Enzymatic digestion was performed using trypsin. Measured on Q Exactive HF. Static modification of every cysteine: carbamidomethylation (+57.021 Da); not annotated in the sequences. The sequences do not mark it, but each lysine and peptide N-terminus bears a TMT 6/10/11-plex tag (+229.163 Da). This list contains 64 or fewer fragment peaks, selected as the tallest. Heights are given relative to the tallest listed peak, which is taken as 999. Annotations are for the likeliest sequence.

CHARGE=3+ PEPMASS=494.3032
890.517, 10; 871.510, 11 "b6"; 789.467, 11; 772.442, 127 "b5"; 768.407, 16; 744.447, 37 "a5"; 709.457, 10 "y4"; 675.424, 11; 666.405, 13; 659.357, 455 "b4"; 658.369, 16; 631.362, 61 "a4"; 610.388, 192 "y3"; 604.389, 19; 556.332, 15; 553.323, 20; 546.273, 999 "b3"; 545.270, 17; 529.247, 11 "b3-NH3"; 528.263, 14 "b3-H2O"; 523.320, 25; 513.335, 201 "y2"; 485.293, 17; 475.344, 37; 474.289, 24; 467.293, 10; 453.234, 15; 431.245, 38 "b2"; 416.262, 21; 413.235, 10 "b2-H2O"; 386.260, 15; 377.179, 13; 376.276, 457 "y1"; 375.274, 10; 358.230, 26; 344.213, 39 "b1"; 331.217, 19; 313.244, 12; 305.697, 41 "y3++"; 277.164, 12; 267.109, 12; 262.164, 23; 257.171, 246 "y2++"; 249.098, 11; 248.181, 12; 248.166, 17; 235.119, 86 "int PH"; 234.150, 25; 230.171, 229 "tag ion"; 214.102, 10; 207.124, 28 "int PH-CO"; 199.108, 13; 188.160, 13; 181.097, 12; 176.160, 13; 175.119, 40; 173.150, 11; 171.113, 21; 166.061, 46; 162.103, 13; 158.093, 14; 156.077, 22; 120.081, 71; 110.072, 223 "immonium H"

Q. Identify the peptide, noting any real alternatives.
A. NSDIIVPHK, 0.99
Likely interfering peptide: TPGAM(+15.99)EHELVLHQLR/4 at m/z 494.77, with y1 175.12, y3 416.26, b3 485.29, y4 553.32, b4 556.33, y5 666.41